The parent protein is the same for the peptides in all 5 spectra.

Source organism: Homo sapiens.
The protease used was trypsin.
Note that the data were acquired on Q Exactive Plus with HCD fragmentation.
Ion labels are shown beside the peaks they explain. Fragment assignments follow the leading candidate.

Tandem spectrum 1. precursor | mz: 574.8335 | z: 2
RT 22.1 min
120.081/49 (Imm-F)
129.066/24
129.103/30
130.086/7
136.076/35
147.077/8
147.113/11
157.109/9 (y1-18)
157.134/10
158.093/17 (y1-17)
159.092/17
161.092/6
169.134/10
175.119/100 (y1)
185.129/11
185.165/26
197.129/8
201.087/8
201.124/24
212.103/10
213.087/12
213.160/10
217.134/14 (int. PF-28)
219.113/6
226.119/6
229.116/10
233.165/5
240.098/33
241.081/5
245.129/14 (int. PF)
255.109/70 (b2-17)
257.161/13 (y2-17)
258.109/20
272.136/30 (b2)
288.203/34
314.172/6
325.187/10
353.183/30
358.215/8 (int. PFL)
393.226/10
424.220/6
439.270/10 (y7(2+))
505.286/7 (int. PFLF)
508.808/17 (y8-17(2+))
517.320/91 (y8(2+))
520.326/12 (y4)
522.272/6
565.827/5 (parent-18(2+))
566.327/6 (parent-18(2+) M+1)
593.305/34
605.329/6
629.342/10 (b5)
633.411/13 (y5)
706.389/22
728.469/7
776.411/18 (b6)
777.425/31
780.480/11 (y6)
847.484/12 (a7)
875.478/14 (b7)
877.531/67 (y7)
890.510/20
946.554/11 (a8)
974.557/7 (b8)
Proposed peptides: {"DRPFLFVVR": 0.99}

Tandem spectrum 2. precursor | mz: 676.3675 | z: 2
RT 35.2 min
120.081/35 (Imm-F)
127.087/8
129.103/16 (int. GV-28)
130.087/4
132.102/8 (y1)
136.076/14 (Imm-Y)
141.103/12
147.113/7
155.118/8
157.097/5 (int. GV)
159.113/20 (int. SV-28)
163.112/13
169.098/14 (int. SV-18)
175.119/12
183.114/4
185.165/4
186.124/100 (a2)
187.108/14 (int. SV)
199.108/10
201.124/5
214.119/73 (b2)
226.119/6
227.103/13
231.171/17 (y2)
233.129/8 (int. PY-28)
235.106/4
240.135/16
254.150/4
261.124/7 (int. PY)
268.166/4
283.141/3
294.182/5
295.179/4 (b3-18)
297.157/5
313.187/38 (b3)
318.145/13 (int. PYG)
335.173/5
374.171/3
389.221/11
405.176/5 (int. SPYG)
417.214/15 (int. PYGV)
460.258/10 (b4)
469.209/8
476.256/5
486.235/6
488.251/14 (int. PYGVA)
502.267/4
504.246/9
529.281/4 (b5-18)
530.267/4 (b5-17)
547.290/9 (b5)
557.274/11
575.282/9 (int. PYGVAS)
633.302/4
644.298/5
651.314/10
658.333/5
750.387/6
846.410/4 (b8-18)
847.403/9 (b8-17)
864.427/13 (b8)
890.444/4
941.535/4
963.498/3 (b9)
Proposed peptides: {"NVVFSPYGVASVL": 0.99}

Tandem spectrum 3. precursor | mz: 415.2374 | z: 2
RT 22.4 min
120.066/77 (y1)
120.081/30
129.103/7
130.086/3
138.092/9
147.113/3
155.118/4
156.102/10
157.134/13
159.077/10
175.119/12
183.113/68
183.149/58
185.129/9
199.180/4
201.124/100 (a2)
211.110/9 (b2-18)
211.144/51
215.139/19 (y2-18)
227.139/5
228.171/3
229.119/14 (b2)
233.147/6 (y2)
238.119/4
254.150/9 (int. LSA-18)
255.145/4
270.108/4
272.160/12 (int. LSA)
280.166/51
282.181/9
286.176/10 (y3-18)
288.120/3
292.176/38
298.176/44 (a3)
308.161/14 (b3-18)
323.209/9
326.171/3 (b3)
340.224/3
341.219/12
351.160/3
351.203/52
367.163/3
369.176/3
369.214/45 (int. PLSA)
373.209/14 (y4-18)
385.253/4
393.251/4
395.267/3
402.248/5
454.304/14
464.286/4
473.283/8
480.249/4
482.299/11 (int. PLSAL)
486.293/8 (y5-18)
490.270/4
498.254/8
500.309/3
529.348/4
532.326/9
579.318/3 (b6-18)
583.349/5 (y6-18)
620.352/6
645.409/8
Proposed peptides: {"EVPLSALT": 0.90}

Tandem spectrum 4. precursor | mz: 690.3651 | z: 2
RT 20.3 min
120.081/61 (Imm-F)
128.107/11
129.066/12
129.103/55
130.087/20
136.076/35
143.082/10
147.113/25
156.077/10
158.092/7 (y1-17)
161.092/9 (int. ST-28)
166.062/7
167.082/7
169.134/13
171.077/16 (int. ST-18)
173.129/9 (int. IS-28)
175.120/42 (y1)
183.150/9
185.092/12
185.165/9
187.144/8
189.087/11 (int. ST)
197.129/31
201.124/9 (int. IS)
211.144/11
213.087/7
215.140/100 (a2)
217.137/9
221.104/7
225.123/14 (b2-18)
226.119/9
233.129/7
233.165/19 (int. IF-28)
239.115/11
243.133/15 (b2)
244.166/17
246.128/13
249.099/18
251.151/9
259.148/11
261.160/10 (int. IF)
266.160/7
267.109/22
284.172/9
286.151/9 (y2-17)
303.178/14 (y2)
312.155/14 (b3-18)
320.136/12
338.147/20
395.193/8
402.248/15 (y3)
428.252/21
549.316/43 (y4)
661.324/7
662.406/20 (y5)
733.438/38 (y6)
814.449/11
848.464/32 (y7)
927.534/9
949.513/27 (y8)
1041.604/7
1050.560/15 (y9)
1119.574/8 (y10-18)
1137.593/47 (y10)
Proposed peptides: {"EISTTDAIFVQR": 0.99}

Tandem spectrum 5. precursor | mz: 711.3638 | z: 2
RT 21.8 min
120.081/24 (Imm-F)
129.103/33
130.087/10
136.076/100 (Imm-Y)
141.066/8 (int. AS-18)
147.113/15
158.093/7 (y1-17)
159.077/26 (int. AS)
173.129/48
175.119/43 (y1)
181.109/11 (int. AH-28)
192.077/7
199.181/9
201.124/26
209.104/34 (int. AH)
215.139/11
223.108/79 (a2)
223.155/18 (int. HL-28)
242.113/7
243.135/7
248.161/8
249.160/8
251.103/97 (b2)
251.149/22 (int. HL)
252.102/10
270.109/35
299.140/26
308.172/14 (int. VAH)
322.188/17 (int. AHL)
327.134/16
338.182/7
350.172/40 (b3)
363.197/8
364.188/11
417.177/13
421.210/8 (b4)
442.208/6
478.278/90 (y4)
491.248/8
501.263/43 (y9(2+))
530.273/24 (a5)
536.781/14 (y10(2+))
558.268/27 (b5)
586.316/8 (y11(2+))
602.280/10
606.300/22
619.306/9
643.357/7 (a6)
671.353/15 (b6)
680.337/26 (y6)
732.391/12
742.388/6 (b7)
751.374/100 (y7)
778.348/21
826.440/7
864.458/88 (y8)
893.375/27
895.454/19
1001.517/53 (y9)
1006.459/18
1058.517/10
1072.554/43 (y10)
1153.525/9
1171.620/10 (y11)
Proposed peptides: {"SYVAHLASDFGVR": 0.99}

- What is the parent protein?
  Plasminogen activator inhibitor 1 (SERPINE1, P05121).

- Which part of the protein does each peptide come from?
  SYVAHLASDFGVR (29-41), NVVFSPYGVASVL (54-66), EISTTDAIFVQR (113-124), EVPLSALT (267-274), DRPFLFVVR (378-386).

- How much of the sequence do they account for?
  They account for 55 of the protein's 402 residues (14%).